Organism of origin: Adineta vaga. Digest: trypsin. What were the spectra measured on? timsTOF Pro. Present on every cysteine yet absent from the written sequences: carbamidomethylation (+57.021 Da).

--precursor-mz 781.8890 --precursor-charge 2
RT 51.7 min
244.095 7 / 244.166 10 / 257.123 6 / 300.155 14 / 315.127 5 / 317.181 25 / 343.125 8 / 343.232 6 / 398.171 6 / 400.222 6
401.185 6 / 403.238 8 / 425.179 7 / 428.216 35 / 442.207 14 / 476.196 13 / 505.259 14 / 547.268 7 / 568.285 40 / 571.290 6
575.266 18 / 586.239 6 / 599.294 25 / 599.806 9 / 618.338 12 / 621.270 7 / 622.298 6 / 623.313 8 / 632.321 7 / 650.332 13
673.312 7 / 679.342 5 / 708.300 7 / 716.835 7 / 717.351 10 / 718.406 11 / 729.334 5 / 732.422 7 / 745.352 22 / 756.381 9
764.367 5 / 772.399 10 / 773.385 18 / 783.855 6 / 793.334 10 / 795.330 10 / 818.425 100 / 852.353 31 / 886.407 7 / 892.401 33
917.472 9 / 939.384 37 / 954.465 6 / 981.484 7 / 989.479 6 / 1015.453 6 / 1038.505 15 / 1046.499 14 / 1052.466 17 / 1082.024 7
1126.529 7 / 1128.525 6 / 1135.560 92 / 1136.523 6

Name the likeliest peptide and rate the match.
1. IADQPGYPACFVPK (confident, 99%)

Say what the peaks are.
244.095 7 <int DQ> / 244.166 10 <y2> / 257.123 6 <none> / 300.155 14 <b3> / 315.127 5 <none> / 317.181 25 <none> / 343.125 8 <none> / 343.232 6 <y3> / 398.171 6 <none> / 400.222 6 <a4>
401.185 6 <none> / 403.238 8 <none> / 425.179 7 <none> / 428.216 35 <b4> / 442.207 14 <none> / 476.196 13 <int PACF> / 505.259 14 <none> / 547.268 7 <none> / 568.285 40 <y10++> / 571.290 6 <none>
575.266 18 <int PACFV> / 586.239 6 <none> / 599.294 25 <none> / 599.806 9 <none> / 618.338 12 <none> / 621.270 7 <none> / 622.298 6 <none> / 623.313 8 <none> / 632.321 7 <y11++> / 650.332 13 <y5>
673.312 7 <none> / 679.342 5 <none> / 708.300 7 <none> / 716.835 7 <y13-NH3++> / 717.351 10 <none> / 718.406 11 <none> / 729.334 5 <none> / 732.422 7 <none> / 745.352 22 <b7> / 756.381 9 <none>
764.367 5 <none> / 772.399 10 <none> / 773.385 18 <parent-NH3++> / 783.855 6 <none> / 793.334 10 <none> / 795.330 10 <none> / 818.425 100 <y7> / 852.353 31 <none> / 886.407 7 <none> / 892.401 33 <none>
917.472 9 <none> / 939.384 37 <none> / 954.465 6 <none> / 981.484 7 <y8> / 989.479 6 <none> / 1015.453 6 <none> / 1038.505 15 <y9> / 1046.499 14 <none> / 1052.466 17 <none> / 1082.024 7 <none>
1126.529 7 <none> / 1128.525 6 <none> / 1135.560 92 <y10> / 1136.523 6 <none>

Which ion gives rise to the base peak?
At m/z 818.425 the ion is y7, which denotes the last 7 residues (PACFVPK), charge 1+.

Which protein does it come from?
Maltase (D4NWE4), residues 968 to 981; the same sequence is also encoded elsewhere (other genes: 1).

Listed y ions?
y2, y3, y5, y7, y8, y9, y10 and y11.